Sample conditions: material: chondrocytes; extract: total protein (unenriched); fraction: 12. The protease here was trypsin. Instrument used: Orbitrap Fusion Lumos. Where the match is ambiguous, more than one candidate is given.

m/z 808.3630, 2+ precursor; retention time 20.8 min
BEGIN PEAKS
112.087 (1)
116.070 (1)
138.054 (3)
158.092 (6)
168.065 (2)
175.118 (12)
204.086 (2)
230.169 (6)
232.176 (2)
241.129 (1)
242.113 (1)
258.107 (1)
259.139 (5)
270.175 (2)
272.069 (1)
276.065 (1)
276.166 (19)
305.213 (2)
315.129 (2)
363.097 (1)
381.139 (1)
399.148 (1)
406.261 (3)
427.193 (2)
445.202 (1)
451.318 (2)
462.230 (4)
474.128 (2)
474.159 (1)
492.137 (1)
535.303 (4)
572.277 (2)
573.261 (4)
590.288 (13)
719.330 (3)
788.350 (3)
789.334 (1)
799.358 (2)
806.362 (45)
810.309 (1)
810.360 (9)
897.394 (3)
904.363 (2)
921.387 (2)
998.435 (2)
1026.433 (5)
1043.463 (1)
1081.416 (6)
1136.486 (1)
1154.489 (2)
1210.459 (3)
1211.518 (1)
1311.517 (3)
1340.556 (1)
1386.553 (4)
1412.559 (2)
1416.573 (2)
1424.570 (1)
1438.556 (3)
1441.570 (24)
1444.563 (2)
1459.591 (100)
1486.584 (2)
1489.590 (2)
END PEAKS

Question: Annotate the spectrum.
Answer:
- y7, 806.362
- y2, 276.166
- y5, 590.288
- y1, 175.118
- b4, 810.360
- y1-NH3, 158.092
- y9, 1081.416
- y2-NH3, 259.139
- b6, 1026.433
- y4, 462.230
- b2, 535.303
- y5-NH3, 573.261
- y10, 1210.459
- b1, 406.261
- y6, 719.330
- b5, 897.394
- y7-H2O, 788.350
- intact tag, 305.213
- y8, 921.387
- precursor-H2O++, 799.358
- a6, 998.435
- internal-EQG, 315.129
- b7, 1154.489
- y8-NH3, 904.363
- y5-H2O, 572.277
- y7-NH3, 789.334
- internal-C[Carbamidomethyl]D, 276.065
- internal-EQ, 258.107
- immonium R-NH3, 112.087
- internal-C[Carbamidomethyl]DS, 363.097
- b10-NH3, 1424.570
- internal-EC[Carbamidomethyl]DS, 492.137
- y4-NH3, 445.202
- b9, 1340.556
- b7-H2O, 1136.486
- b8, 1211.518

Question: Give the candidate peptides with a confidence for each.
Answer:
  [TMTpro]-TEC[Carbamidomethyl]DSEQGETR | 0.99

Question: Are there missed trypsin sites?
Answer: No.

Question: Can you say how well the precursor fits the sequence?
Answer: Expected m/z 808.3631; deviation -0.1 ppm.

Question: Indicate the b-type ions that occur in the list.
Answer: b1, b2, b4, b5, b6, b7, b8 and b9.

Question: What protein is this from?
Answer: Bromodomain PHD finger transcription factor (Bptf, A2A654), residues 1091 to 1101.